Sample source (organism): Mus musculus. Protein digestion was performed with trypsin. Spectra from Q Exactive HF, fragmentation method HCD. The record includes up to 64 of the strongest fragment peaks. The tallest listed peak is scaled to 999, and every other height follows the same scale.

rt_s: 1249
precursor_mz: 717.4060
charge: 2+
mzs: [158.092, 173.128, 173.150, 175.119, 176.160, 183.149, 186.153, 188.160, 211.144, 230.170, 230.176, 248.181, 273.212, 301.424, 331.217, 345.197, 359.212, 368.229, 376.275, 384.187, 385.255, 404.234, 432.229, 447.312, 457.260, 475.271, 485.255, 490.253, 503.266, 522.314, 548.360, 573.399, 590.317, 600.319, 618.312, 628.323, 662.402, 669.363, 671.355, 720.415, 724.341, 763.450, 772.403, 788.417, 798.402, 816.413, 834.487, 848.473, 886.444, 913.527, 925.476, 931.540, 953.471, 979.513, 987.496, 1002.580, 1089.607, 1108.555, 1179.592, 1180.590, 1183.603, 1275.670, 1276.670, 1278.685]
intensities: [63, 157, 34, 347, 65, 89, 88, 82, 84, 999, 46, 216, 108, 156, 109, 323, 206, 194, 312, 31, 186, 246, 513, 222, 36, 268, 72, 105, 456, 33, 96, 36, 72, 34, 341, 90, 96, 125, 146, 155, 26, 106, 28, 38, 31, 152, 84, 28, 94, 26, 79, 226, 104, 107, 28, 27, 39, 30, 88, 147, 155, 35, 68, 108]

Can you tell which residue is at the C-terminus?
Residue: lysine (K).

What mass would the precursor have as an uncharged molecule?
1432.797 Da, i.e. (m/z − 1.00728) × 2.

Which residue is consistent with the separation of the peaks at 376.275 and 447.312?
A difference of 71.037 is observed; it matches alanine (A), residue mass 71.037.

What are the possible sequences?
(tmt)-DSAPATNTAK(tmt)
Certainty: firm, 99%
Also possible: none close

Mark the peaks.
y1 at 376.28; y2 at 447.31; y3 at 548.36; y4 at 662.40; y5 at 763.45; y6 at 834.49; y7 at 931.54; y8 at 1002.58; y9 at 1089.61; b1 at 345.20; b2 at 432.23; b3 at 503.27; b4 at 600.32; b5 at 671.36; b6 at 772.40; b7 at 886.44; b8 at 987.50; y7-H2O at 913.53; b3-H2O at 485.26; a2 at 404.23; a3 at 475.27; PATN internal at 384.19; cleaved tag at 230.17

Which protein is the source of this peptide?
Unconventional myosin-Vb (Myo5b, P21271), residues 597 to 606.

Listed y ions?
y1, y2, y3, y4, y5, y6, y7, y8 and y9.